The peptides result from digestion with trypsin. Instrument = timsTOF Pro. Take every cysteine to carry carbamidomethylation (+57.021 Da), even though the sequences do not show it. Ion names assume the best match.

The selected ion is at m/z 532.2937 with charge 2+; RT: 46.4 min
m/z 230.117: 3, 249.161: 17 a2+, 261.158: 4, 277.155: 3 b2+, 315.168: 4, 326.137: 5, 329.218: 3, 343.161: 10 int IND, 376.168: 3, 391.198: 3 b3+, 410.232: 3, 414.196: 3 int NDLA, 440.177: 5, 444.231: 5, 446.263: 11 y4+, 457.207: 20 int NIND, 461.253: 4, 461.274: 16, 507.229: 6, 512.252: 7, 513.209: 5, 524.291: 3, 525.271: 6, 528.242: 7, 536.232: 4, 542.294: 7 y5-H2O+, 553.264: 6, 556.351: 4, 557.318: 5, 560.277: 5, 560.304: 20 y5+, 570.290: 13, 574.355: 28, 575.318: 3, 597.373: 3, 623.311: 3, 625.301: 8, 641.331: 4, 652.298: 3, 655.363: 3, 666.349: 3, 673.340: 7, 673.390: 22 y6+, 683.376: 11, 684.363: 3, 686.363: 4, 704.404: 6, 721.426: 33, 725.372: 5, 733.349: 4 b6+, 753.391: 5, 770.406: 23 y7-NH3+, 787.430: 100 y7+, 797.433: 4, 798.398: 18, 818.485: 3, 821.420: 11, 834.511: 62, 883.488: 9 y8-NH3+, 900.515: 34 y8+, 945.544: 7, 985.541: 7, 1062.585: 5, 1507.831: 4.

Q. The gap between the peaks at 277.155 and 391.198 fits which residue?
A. gap=114.043; residue=asparagine (N); residue mass=114.043

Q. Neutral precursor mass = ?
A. Result 1062.573 Da; calc: (m/z − 1.00728) × 2.

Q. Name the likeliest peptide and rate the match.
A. YLNINDLAK, 0.95
Looks chimeric with: TQLFINSIK (2+, m/z 532.31): y4+ 461.274, y5+ 574.355, y6+ 721.426, y7+ 834.511